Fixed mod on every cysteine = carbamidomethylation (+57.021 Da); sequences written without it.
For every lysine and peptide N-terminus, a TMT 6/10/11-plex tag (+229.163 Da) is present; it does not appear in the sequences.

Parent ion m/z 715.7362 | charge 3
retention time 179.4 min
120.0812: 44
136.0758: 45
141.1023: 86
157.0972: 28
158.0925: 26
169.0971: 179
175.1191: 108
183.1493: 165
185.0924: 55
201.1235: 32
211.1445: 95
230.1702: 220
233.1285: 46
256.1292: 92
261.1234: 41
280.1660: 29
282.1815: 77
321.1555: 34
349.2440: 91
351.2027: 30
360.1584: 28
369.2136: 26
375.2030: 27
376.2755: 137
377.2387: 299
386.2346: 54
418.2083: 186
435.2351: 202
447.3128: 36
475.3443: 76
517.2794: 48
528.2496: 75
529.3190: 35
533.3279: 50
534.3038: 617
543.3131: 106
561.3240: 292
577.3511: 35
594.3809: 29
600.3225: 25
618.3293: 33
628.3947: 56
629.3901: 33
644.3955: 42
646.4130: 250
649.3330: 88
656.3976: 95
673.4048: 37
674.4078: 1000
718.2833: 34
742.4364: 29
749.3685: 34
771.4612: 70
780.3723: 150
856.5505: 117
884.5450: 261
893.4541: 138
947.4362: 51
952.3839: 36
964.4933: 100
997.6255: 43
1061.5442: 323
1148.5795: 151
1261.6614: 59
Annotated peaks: 120.0812 -> imm F, 136.0758 -> imm Y, 141.1023 -> int(PA-CO), 157.0972 -> int(PS-CO), 158.0925 -> y1-NH3, 169.0971 -> int(PA), 175.1191 -> y1, 183.1493 -> int(LP-CO), 185.0924 -> int(PS), 201.1235 -> int(SL), 211.1445 -> int(LP), 230.1702 -> whole tag, 233.1285 -> int(PY-CO), 256.1292 -> int(SPA), 261.1234 -> int(PY), 282.1815 -> int(PAL), 321.1555 -> y2-NH3, 349.2440 -> a1, 360.1584 -> int(LMD), 369.2136 -> int(LSPA), 377.2387 -> b1, 418.2083 -> y3-NH3, 435.2351 -> y3, 517.2794 -> y4-NH3, 528.2496 -> int(PALMD), 533.3279 -> a3, 534.3038 -> y4, 543.3131 -> b3-H2O, 561.3240 -> b3, 646.4130 -> a4, 649.3330 -> y5, 656.3976 -> b4-H2O, 674.4078 -> b4, 771.4612 -> b5, 780.3723 -> y6, 856.5505 -> a6, 884.5450 -> b6, 893.4541 -> y7, 964.4933 -> y8, 997.6255 -> b7, 1061.5442 -> y9, 1148.5795 -> y10, 1261.6614 -> y11
Best hit: FPSLPILSPALMDVPYR
Estimated confidence: very high
Modifications: only the fixed ones | Formula: C99[13C]4H162N21[15N]O25S | Theoretical neutral mass: 2144.1907 Da | Explained intensity: 87% | Cleavages seen: 14 of 16 | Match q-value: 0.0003 | Protein match: Glycogen debranching enzyme (AGL, P35573) | Residues: 1053-1069 | Species: Homo sapiens | Precursor neutral mass: 2144.187 Da

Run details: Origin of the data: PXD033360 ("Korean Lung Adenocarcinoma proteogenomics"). Organism(s): Homo sapiens. Sample details: material: lung tissue; clinical group: never-smoker lung adenocarcinoma without EGFR or ALK alteration; extract: tryptic peptides, high-pH reversed-phase fraction, global proteome; fraction: 6. Protein cleavage by trypsin. The instrument in this experiment was Q Exactive; ions were fragmented by HCD.